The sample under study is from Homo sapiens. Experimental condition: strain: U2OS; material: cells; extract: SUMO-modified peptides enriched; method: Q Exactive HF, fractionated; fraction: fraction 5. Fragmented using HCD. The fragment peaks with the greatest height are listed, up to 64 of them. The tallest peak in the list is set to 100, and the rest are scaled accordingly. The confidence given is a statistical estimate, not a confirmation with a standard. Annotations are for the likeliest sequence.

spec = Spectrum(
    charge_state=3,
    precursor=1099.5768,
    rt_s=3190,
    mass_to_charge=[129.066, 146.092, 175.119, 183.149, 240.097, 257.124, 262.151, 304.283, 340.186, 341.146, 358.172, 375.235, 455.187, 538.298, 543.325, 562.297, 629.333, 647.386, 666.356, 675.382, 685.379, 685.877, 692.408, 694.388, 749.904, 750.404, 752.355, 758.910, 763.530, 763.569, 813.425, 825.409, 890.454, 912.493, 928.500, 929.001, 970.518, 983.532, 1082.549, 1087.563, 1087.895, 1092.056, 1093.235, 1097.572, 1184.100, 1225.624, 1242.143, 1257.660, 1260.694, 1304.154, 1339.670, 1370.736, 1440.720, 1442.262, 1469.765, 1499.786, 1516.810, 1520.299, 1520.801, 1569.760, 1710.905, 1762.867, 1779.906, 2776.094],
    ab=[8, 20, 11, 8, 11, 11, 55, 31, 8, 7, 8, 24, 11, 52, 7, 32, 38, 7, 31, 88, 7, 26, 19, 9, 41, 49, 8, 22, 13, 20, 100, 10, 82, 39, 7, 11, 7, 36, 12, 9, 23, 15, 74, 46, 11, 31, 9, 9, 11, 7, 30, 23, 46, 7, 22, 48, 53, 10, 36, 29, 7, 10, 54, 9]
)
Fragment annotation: 175.119 is y1, 262.151 is y2, 340.186 is int(LEP), 375.235 is y3, 538.298 is y4, 562.297 is int(REYI), 629.333 is b5, 666.356 is y5, 813.425 is y6, 890.454 is y15^2, 912.493 is y7, 929.001 is b15^2, 970.518 is b16-H2O^2, 983.532 is y8, 1097.572 is y9, 1225.624 is y10, 1339.670 is y11, 1440.720 is y12, 1569.760 is y13, 1762.867 is y15-NH3, 1779.906 is y15
Matches: {"(+43.01)-SVDKREYIIKLEPIETNQNAVFQYISR": "98%"}
PTMs: carbamylation on the N-terminus | Chemical formula: C147H234N40O46 | Calculated mass: 3295.7201 Da | Cleavages seen: 15 of 26 | Observed mass: 3295.709 Da | Order not fixed by the main ion series: S1-R5, E6-E12, P13-I14